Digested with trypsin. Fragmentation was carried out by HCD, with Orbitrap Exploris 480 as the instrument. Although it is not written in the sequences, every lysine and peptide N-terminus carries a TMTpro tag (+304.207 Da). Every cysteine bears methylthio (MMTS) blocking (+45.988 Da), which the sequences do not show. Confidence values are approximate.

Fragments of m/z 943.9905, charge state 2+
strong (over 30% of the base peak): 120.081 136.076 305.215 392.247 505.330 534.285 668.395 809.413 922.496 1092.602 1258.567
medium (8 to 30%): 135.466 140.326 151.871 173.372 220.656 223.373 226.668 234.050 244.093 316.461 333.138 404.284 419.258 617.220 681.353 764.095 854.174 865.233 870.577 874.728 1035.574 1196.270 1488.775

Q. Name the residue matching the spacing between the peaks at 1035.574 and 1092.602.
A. Gap of 57.028 observed, consistent with residue mass 57.021 for glycine (G).

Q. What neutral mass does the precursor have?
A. Result 1885.966 Da; calc: (m/z − 1.00728) × 2.

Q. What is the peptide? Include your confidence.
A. NDFQLIGIQDGYLS (secure)

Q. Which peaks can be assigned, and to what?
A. immonium F (120.081), immonium Y (136.076), int. QD (244.093), tag ion (305.215), b(1) (419.258), b(2) (534.285), b(3) (681.353), b(4) (809.413), b(5) (922.496), b(6) (1035.574), b(7) (1092.602), b(11)-17 (1488.775)

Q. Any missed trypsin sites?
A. Missed sites: 0.

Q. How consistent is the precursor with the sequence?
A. Calculated m/z: 943.9946; error: -4.3 ppm.

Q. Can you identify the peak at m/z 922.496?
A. The identity of the m/z 922.496 peak is b(5): the first 5 residues (NDFQL), charge 1+.

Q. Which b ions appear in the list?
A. b1, b2, b3, b4, b5, b6 and b7.